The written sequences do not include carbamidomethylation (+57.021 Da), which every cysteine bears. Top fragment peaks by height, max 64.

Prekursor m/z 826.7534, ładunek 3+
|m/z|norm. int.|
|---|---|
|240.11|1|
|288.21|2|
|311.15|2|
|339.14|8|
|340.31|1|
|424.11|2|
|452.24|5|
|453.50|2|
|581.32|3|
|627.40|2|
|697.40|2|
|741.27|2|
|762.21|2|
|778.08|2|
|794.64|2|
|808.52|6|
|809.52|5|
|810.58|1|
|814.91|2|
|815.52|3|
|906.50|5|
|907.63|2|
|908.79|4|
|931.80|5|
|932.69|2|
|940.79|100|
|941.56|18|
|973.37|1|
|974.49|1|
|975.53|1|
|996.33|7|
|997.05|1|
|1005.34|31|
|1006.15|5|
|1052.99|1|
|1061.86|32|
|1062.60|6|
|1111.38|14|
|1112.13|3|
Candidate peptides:
1. EQVLEPM[Oxidation]LNGTDKTPALISDYK (prob. 90%)
PTMs: oxidation on M7
Elemental formula: C108H176N26O38S
Mass error: +1.0 ppm
Bonds covered: 5 of 21
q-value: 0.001
Protein match: DNA topoisomerase 2-beta (TOP2B, Q02880)
Position in protein: 958-979
Taxon: Homo sapiens
Residues whose order the peaks leave open: E1-Q2, P6-T14, P15-K22
Fragment assignments:
mz,ion
940.79,y17^2
1061.86,y19^2
1005.34,y18^2
1111.38,y20^2
339.14,b3-H2O
906.50,y8
452.24,b4-H2O
581.32,b5-H2O
907.63,y8 13C

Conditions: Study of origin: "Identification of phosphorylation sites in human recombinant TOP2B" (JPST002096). Source organism: Homo sapiens. The protease used was trypsin. The method of fragmentation was CID. The fragment scans are low resolution (about ±0.5 m/z).